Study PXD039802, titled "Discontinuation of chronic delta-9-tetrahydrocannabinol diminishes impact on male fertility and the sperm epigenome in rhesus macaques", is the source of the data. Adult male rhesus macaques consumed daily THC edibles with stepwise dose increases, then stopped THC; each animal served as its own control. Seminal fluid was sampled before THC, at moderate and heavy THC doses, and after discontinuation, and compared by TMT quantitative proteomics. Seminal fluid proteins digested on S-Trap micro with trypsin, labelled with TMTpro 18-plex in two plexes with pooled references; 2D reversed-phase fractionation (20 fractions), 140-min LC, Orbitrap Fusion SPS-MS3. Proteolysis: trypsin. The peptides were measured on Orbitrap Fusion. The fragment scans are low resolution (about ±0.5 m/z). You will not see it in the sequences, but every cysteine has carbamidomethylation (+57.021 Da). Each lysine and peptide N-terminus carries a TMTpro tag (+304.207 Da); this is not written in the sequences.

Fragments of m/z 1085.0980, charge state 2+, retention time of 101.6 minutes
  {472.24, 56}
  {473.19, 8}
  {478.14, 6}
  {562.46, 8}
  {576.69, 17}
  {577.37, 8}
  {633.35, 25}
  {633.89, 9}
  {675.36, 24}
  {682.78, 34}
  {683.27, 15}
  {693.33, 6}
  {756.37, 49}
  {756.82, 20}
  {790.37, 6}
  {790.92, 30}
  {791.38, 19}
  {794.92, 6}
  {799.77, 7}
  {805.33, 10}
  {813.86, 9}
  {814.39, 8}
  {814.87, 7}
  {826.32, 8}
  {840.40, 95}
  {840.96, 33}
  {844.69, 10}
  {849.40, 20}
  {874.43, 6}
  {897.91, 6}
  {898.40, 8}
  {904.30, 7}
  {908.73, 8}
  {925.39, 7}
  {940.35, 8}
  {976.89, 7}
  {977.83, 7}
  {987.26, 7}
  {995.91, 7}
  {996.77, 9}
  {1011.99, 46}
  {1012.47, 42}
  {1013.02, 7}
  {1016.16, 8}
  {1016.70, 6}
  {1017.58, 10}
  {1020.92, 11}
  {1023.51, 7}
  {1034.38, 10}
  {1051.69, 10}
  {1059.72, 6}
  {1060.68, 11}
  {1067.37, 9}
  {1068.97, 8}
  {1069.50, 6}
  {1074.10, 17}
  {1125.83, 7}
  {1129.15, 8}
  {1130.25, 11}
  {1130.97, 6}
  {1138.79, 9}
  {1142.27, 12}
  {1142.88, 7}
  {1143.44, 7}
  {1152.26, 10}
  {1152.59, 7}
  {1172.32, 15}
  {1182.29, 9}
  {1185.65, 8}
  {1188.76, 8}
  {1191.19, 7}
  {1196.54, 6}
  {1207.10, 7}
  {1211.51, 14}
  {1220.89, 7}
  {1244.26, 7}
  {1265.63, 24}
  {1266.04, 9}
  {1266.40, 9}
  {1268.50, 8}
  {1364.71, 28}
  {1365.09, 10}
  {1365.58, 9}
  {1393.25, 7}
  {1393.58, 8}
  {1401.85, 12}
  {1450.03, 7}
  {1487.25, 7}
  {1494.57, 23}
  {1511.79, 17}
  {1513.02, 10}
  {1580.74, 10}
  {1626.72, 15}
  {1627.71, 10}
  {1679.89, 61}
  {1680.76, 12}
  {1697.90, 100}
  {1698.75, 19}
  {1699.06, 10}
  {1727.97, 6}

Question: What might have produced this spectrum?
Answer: SLGLPENHIVFSVPIDQ
Posterior probability: 99%

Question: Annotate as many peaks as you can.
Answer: {"y4": 472.24, "y4 13C": 473.19, "b9++": 633.35, "b4": 675.36, "b10++": 682.78, "b11++": 756.37, "y7": 805.33, "b13++": 849.40, "y8": 904.30, "b16++": 1011.99, "y9": 1017.58, "b8": 1152.59, "b9": 1265.63, "y11": 1268.50, "b10": 1364.71, "y13": 1494.57, "b11": 1511.79, "b12-H2O": 1580.74, "b13-H2O": 1679.89, "b13-H2O 13C": 1680.76, "b13": 1697.90, "b13 13C": 1698.75}

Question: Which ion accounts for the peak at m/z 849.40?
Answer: What appears at m/z 849.40 is b13++, namely the first 13 residues (SLGLPENHIVFSV), charge 2+.

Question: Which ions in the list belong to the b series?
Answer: b4, b8, b9, b10, b11, b13 and b16.

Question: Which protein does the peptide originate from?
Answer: Lipocalin 2 (LCN2, H9H4D4), residues 217 to 233; it is shared, with other genes numbering 1.